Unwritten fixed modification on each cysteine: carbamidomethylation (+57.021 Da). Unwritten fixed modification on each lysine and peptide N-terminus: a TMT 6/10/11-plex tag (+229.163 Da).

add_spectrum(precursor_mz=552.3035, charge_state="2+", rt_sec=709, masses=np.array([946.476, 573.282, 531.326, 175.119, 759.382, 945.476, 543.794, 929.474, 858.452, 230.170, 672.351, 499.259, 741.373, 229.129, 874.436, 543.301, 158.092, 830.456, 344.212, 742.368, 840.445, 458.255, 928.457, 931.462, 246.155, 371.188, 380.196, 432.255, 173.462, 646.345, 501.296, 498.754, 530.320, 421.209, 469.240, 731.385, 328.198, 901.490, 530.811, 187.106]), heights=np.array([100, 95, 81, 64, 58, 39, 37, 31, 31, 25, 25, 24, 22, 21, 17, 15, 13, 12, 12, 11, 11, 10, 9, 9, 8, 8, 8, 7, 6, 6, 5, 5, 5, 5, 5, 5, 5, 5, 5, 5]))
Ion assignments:
y1 +R: 175.119
y2 +A: 246.155
y4 +SV: 432.255
y5 +V: 531.326
y6 +D: 646.345
b1 +N: 344.212
b2 +N: 458.255
b3 +D: 573.282
b4 +V: 672.351
b5 +S: 759.382
b6 +V: 858.452
y1-NH3: 158.092
y2-NH3: 229.129
y3-NH3: 328.198
b5-H2O: 741.373
b6-H2O: 840.445
a5: 731.385
a6: 830.456
precursor-H2O²⁺: 543.301
precursor-NH3²⁺: 543.794
int VS: 187.106
whole tag: 230.170
Peptide call: NNDVSVAR
Reliability: 99%
Calculated monoisotopic mass: 1102.5934 Da; Mass error: -0.8 ppm; Intensity explained: 65%; Bond coverage: 7 of 7; Neutral mass: 1102.592 Da; Order not shown by the fragments: none

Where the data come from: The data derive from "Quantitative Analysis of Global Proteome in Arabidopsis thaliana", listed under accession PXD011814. The sample is from Arabidopsis thaliana. Liquid nitrogen grinding, urea lysis, TCA precipitation, trypsin digestion, TMT 6-plex labelling, high pH RP-HPLC into 18 fractions, nanoLC-MS/MS on Q Exactive with EASY-nLC 1000. Sample conditions: material: seedling. Protease used: trypsin. The peptide ions were fragmented by HCD; the mass spectrometer was Q Exactive.